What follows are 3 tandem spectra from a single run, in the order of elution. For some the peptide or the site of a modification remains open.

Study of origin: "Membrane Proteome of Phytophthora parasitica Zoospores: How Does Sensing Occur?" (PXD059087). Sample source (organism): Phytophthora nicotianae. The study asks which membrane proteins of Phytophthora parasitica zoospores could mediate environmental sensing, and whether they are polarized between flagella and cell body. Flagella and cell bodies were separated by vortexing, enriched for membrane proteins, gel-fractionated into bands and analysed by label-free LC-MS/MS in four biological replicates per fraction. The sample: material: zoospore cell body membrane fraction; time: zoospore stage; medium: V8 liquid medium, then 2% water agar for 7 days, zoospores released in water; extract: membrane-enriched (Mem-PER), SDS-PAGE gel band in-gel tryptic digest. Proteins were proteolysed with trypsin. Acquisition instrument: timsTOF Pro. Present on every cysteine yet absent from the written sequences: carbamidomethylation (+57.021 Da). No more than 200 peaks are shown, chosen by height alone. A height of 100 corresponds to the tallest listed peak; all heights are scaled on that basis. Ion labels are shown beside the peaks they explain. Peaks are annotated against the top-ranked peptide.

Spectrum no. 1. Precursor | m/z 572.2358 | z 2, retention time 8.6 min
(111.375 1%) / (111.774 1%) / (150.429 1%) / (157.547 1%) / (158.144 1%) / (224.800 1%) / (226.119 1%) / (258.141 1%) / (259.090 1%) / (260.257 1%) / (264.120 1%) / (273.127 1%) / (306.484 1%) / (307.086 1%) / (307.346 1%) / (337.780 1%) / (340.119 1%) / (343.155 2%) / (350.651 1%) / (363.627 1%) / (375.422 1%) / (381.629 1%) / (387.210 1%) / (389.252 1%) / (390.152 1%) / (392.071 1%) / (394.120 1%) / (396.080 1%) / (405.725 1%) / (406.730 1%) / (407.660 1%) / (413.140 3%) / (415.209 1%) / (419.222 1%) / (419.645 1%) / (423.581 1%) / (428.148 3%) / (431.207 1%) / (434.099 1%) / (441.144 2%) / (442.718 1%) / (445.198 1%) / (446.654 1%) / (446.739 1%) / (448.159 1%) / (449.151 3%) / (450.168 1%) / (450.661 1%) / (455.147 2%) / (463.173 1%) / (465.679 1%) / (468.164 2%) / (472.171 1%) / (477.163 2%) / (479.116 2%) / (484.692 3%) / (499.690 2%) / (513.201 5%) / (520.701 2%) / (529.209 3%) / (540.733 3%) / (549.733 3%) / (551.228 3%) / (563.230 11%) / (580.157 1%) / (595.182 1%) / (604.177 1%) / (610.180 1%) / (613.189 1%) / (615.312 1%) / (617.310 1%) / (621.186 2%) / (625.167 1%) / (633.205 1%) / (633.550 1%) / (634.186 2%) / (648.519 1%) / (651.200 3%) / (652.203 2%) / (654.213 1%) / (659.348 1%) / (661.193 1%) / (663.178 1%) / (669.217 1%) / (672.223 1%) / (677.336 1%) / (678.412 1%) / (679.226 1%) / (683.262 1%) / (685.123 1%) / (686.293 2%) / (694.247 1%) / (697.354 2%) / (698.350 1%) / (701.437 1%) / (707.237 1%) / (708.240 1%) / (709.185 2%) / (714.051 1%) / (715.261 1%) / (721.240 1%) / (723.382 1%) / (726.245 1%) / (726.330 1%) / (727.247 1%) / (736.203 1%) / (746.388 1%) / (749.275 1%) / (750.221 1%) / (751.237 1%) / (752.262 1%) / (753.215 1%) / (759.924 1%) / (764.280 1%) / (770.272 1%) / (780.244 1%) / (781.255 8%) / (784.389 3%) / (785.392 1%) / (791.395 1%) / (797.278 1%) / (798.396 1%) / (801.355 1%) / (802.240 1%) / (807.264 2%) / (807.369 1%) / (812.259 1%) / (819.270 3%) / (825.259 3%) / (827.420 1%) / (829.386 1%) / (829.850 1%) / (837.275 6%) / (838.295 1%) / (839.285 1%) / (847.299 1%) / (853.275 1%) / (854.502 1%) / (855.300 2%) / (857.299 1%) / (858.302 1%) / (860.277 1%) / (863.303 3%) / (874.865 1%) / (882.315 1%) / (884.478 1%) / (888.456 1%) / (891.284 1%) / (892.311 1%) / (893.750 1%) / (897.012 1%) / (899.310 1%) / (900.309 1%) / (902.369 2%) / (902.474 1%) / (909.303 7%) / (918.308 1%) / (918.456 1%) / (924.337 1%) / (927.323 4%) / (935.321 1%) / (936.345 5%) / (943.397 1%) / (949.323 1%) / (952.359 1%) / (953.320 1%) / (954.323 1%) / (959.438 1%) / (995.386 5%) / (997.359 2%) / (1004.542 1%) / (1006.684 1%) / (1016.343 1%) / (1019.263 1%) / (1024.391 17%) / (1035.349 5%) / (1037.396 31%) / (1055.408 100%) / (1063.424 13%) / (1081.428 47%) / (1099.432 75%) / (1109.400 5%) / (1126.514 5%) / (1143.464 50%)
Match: unidentified
Neutral mass: 1142.457 Da

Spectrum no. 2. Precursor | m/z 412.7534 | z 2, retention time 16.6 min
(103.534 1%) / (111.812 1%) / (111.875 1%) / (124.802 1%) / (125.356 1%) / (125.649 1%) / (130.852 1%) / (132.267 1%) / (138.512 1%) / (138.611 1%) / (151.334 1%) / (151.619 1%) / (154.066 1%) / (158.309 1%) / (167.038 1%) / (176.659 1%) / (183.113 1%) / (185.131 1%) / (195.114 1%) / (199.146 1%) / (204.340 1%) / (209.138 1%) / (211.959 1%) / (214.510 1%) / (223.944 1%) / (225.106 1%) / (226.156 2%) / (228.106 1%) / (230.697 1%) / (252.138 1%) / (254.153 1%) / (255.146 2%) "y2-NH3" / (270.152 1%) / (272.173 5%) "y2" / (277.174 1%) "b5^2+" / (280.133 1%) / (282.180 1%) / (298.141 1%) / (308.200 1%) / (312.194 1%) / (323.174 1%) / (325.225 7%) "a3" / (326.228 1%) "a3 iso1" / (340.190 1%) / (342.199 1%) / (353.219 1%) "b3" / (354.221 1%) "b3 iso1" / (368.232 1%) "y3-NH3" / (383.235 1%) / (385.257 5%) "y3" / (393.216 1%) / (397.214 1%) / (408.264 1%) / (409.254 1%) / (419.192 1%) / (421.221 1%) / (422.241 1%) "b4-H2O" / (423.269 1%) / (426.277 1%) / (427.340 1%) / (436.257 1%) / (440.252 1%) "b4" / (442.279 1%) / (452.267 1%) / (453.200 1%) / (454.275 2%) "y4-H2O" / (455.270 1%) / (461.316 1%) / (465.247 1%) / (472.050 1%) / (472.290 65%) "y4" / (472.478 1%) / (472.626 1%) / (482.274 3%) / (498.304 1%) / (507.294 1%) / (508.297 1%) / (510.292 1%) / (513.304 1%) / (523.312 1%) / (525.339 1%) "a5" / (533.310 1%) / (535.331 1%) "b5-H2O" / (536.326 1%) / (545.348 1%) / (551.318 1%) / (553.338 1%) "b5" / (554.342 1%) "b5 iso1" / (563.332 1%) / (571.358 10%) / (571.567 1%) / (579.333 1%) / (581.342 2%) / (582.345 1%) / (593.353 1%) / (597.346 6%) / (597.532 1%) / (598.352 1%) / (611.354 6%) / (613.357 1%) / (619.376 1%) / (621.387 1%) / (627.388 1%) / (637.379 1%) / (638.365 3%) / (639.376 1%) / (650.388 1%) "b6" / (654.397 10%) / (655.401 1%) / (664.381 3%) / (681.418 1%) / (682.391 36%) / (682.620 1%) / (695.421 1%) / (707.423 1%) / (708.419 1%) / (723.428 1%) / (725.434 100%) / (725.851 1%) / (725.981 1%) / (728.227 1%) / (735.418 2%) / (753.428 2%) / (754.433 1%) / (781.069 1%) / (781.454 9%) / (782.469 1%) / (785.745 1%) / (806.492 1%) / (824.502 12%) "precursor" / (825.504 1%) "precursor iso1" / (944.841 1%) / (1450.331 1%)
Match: [-17.0265]-QIKSIPR (50%)
Neutral mass: 823.492 Da

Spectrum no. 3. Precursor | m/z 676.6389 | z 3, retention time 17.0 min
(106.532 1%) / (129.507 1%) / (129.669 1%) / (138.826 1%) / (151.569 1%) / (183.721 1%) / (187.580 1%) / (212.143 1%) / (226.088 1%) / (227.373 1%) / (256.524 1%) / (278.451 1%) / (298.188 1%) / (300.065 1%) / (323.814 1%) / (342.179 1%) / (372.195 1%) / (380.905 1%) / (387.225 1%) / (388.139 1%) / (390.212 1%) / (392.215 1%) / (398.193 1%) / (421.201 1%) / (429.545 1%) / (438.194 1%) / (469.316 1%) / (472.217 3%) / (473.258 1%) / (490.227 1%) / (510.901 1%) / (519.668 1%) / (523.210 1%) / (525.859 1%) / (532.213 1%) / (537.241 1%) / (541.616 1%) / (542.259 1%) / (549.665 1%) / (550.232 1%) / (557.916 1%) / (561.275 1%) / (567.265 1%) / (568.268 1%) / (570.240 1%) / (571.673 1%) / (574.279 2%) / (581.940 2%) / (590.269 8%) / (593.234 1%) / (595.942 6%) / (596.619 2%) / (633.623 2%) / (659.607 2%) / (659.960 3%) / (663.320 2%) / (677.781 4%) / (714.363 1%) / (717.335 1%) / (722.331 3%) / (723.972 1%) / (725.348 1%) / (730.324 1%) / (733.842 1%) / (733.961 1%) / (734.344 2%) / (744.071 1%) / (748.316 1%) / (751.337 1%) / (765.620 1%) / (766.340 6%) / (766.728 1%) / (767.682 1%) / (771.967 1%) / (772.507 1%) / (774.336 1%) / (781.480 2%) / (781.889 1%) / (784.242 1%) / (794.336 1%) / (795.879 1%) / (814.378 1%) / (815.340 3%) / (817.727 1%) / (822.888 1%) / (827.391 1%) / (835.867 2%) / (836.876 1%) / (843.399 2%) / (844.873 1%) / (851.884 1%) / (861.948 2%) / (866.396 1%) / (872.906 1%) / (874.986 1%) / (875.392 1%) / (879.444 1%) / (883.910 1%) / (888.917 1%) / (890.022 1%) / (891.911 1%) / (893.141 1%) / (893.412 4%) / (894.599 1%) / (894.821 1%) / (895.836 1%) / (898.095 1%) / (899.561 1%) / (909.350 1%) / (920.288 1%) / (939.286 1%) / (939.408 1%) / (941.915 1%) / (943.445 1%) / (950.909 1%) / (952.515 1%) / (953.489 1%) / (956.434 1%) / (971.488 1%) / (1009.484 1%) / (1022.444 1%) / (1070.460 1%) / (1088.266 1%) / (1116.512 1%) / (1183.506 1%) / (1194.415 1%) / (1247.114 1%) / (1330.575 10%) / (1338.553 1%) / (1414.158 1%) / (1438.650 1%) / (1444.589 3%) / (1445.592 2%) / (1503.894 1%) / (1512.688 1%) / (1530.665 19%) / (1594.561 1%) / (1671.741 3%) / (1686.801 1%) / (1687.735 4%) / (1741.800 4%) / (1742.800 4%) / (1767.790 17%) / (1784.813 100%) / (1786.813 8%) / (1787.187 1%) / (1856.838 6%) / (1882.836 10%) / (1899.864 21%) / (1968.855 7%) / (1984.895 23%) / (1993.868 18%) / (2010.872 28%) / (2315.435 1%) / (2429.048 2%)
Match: none found
Neutral mass: 2026.895 Da